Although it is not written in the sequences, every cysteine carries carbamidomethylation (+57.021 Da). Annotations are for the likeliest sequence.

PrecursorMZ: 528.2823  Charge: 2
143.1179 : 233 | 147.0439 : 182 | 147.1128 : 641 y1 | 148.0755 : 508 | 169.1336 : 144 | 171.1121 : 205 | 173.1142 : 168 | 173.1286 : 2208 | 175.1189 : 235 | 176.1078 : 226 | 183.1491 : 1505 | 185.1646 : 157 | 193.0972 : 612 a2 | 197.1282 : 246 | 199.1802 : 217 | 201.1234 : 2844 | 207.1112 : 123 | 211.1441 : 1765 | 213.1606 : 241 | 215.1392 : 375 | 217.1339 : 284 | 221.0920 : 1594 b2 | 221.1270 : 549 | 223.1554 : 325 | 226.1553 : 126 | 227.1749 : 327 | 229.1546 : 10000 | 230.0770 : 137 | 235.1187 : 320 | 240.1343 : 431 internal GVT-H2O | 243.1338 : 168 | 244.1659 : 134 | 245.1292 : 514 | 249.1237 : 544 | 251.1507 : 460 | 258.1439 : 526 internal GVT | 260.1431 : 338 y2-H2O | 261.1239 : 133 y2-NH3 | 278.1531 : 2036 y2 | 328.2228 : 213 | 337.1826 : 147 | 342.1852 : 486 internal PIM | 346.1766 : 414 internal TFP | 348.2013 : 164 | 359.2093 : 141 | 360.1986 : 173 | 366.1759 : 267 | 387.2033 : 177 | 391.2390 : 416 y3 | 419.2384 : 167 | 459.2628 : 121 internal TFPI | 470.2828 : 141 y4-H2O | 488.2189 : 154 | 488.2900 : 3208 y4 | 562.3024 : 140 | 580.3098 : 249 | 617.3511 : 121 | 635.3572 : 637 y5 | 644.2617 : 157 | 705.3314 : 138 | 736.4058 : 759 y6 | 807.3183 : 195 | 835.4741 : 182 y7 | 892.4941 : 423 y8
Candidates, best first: {"YGVTFPIMK": "secure"}
Mods: none; Chemical formula: C51H78N10O12S; Intensity explained: 32%; From protein: Glutathione peroxidase (MMYC01_208534, A0A175W2T3); Precursor neutral mass: 1054.550 Da

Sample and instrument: The biological material was derived from Madurella mycetomatis. Experimental condition: strain: MM55; material: mycelia; treatment: iron limitation; time: 7 days; medium: iron-deplete yeast nitrogen base with glucose and glutamine, pH 6.5; extract: SDS lysate, FASP tryptic digest. Cleavage enzyme: trypsin. Run on Q Exactive, fragmented with HCD.